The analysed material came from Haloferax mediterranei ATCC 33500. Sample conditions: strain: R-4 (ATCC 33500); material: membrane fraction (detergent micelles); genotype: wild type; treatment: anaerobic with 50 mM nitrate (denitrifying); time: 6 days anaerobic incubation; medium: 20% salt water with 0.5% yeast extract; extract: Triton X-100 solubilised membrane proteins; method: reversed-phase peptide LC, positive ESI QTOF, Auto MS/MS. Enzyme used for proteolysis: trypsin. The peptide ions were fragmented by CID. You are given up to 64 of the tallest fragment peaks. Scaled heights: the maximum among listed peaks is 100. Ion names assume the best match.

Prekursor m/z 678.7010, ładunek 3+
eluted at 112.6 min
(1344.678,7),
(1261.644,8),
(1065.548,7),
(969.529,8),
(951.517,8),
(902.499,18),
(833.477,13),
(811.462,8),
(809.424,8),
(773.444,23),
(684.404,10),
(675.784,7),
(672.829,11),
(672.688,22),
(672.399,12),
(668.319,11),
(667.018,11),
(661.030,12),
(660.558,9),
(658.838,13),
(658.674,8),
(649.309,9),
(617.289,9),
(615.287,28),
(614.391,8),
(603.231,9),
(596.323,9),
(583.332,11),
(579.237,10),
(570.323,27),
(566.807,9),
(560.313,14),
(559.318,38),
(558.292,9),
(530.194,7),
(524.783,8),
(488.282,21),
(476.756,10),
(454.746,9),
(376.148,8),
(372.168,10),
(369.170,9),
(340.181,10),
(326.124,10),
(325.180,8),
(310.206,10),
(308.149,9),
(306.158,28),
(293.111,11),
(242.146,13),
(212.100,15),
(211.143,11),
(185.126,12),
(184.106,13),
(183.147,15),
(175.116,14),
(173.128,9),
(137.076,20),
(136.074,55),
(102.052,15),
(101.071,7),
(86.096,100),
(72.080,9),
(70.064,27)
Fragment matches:
- 175.116: y1 +R
- 488.282: y4 +ELA
- 559.318: y5 +A
- 672.399: y6 +L
- 773.444: y7 +T
- 902.499: y8 +E
- 1065.548: y9 +Y
- 570.323: b6
- 811.462: b8 +IQ
- 969.529: b10 +GT
- 1261.644: b12 +YE
- 809.424: y15-NH3(2+)
- 951.517: b10-H2O
- 1344.678: b13-H2O
- 672.688: precursor-H2O(3+)
- 185.126: internal LA
- 242.146: internal IQ
- 293.111: internal YE
- 86.096: imm. L/I
- 101.071: imm. Q
- 136.074: imm. Y
Ranking:
#1 IGTQGIIQGTYETLAELAR (almost certain, 99%)
Modifications: none
Molecular formula: C89H148N24O30
Calculated monoisotopic mass: 2033.0793 Da
Precursor error: +0.9 ppm
Share of listed intensity explained: 46%
Backbone bonds with an ion: 9 of 18
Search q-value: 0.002
Protein: Probable urocanate hydratase (hutU, I3RB40)
Position in protein: 153-171
Cleavage: one end was not made by the enzyme
Order not shown by the fragments: I1-I6, I7-Q8, G9-T10, E16-A18